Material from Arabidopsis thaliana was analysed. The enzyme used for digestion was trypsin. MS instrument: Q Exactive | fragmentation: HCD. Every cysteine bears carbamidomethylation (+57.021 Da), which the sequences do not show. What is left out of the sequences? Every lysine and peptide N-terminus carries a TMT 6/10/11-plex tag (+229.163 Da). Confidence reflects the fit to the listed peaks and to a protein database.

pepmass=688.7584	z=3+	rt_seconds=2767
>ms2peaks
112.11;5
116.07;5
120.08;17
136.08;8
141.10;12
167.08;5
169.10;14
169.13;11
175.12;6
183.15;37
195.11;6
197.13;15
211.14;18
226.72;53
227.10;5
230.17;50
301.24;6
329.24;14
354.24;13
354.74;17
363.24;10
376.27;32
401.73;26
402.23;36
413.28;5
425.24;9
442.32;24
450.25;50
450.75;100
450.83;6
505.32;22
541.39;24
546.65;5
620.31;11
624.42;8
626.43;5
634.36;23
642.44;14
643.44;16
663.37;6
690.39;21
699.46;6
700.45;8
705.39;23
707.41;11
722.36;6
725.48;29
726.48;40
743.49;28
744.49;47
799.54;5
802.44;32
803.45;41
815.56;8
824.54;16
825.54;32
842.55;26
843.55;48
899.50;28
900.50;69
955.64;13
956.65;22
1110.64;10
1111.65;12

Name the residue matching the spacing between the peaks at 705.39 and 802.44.
The distance between the peaks is 97.05, which fits the residue mass of proline (P), 97.05.

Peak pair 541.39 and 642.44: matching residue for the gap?
The gap equals 101.05 and corresponds to threonine (T), which has a residue mass of 101.05.

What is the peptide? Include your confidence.
VLVTTVIPLPPAEEK
ID confidence: 99%
Also possible: none

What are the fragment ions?
376.27 → y1
505.32 → y2
634.36 → y3
705.39 → y4
802.44 → y5
401.73 → y5^2+
899.50 → y6
450.25 → y6^2+
329.24 → b1
442.32 → b2
541.39 → b3
642.44 → b4
743.49 → b5
842.55 → b6
955.64 → b7
624.42 → b4-H2O
725.48 → b5-H2O
824.54 → b6-H2O
301.24 → a1
230.17 → tag ion

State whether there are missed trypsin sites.
No site was missed.